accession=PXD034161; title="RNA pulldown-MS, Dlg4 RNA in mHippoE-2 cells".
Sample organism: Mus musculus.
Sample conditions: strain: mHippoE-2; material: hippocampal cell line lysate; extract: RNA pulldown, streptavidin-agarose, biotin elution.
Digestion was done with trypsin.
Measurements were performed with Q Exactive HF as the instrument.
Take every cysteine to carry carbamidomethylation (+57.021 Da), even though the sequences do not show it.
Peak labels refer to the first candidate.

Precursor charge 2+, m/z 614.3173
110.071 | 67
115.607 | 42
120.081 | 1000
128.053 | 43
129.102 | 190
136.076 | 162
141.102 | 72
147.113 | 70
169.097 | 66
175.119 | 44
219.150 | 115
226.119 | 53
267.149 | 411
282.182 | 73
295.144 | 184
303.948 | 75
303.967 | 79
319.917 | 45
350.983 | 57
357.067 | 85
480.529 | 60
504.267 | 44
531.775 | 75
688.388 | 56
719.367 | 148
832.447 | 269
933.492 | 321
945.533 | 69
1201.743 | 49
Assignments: [(147.113, "y1 +K"), (504.267, "y4 +EVE"), (688.388, "y6 +LA"), (832.447, "y8 +GS"), (933.492, "y9 +T"), (295.144, "b2 +FF"), (129.102, "y1-H2O"), (531.775, "y10-H2O^2"), (267.149, "a2"), (120.081, "imm F")]
Assignment: FFTGSLAEVEK
Match probability: 99%
Modified residues: none | Calculated monoisotopic mass: 1226.6183 Da | Intensity explained: 65% | Protein's organism: Mus musculus | Observed mass: 1226.620 Da | Residues the ladder does not order: G4-S5, L6-A7, E8-E10